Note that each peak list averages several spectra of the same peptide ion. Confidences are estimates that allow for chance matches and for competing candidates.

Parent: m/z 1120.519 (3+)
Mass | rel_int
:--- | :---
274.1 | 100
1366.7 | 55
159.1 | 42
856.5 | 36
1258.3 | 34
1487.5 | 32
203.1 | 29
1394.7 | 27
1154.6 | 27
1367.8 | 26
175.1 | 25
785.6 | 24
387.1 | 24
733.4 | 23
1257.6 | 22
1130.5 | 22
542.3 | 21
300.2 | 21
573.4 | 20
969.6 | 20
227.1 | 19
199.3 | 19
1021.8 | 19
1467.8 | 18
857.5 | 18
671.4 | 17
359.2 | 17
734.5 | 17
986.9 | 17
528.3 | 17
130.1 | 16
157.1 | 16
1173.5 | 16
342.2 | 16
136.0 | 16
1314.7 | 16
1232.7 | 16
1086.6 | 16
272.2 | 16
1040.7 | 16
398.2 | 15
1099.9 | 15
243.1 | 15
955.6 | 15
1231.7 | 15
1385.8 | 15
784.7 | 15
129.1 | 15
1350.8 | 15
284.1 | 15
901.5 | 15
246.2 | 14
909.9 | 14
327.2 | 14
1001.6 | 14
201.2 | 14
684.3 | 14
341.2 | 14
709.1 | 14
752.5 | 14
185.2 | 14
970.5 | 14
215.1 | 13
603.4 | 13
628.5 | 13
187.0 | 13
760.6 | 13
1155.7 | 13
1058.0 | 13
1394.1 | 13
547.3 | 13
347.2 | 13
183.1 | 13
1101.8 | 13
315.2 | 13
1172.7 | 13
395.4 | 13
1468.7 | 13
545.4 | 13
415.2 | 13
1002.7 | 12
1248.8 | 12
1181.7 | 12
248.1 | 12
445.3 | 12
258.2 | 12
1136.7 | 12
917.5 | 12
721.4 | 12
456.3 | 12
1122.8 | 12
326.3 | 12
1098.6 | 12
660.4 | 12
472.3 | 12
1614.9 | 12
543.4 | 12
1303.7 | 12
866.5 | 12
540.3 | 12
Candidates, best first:
1. SDALWC(+57.02)LGNAQTSHGFFTPDNAIANEFFTK, probability 0.99
Molecular formula: C151H215N39O47S
Order taken from the database: S1-D2, G8-A10, Q11-F16, P19-D20, T29-K30
Interpreted peaks:
m/z 248.1: y2
m/z 395.4: y3
m/z 542.3: y4
m/z 671.4: y5
m/z 785.6: y6
m/z 856.5: y7
m/z 969.6: y8
m/z 1040.7: y9
m/z 1154.6: y10
m/z 1366.7: y12
m/z 1467.8: y13
m/z 1614.9: y14
m/z 1136.7: y20(2+)
m/z 1257.6: y23(2+)
m/z 1487.5: y26(2+)
m/z 203.1: b2
m/z 274.1: b3
m/z 387.1: b4
m/z 573.4: b5
m/z 733.4: b6
m/z 130.1: y1-NH3
m/z 175.1: a2
m/z 246.2: a3
m/z 159.1: imm W
m/z 857.5: y7+i
m/z 970.5: y8+i
m/z 1155.7: y10+i
m/z 1367.8: y12+i
m/z 1468.7: y13+i

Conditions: Sample: Zea mays. Fragmented using HCD. Fragment m/z values are accurate only to about 0.5.